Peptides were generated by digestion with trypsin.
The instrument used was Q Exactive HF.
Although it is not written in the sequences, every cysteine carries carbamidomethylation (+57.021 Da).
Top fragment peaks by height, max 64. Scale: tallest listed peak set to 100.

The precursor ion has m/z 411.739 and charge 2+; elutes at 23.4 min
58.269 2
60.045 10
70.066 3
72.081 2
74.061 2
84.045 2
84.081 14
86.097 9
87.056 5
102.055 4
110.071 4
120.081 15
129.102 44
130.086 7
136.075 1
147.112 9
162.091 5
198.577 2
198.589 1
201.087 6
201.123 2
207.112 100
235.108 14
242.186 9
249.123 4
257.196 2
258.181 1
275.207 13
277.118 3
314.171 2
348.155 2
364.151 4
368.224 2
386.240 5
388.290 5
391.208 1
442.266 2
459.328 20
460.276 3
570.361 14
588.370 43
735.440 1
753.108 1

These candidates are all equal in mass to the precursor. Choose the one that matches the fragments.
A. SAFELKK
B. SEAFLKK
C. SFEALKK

Candidate C: SFEALKK.

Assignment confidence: 0.99
Labelled peaks: 60.045 is a1, 84.045 is imm. E-18, 84.081 is imm. K-17, 86.097 is imm. L/I, 102.055 is imm. E, 120.081 is imm. F, 129.102 is y1-18, 130.086 is y1-17, 147.112 is y1, 201.087 is EA internal, 207.112 is a2, 235.108 is b2, 242.186 is LK internal, 249.123 is FE-28 internal, 257.196 is y2-18, 258.181 is y2-17, 275.207 is y2, 277.118 is FE internal, 314.171 is EAL internal, 348.155 is FEA internal, 364.151 is b3, 368.224 is y6(2+), 388.290 is y3, 442.266 is EALK internal, 459.328 is y4, 570.361 is y5-18, 588.370 is y5, 735.440 is y6